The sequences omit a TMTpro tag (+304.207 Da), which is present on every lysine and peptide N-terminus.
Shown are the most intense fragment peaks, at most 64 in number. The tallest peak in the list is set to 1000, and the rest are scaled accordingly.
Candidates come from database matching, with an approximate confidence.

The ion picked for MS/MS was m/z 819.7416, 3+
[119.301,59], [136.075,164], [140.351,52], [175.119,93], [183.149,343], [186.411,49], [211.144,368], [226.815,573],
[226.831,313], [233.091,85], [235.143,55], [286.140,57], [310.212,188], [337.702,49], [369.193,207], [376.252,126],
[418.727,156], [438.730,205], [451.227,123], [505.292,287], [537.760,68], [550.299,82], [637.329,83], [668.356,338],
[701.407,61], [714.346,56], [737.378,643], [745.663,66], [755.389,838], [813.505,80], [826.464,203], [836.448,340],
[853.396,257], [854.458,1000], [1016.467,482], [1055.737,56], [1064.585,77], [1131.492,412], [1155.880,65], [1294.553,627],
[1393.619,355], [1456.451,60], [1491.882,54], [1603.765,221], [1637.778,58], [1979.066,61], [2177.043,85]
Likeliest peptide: AEYSVPIVYDYDTSVFER
Conf.: almost certain, 99%
Alternatives: -
Chemical formula: C107[13C]7H166N22[15N]2O36
Error: -1.7 ppm
Bonds covered: 14 of 17
Protein: Membrane protein containing HD superfamily hydrolase domain (Bd1486, Q6MMY4)
Protein positions: 111-128
Taxon: Bdellovibrio bacteriovorus
Measured neutral mass: 2456.203 Da
Marked peaks:
136.075  Imm-Y
175.119  y1
183.149  internal-PI-28
211.144  internal-PI
310.212  internal-VPI
376.252  b1
451.227  y3
505.292  b2
550.299  y4
637.329  y5
668.356  b3
737.378  b4-18
755.389  b4
826.464  a5
836.448  b5-18
853.396  y7
854.458  b5
1016.467  y8
1064.585  b7
1131.492  y9
1294.553  y10
1393.619  y11
1603.765  y13

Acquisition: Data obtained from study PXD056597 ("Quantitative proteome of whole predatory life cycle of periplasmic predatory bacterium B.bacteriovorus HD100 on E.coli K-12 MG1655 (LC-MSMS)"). The sample analysed here came from Bdellovibrio bacteriovorus HD100. Sample details: strain: HD100 and K-12 MG1655; material: cell pellet; genotype: wild type; medium: Ca/HEPES buffer. Proteins were proteolysed with trypsin. Instrument: Orbitrap Fusion Lumos.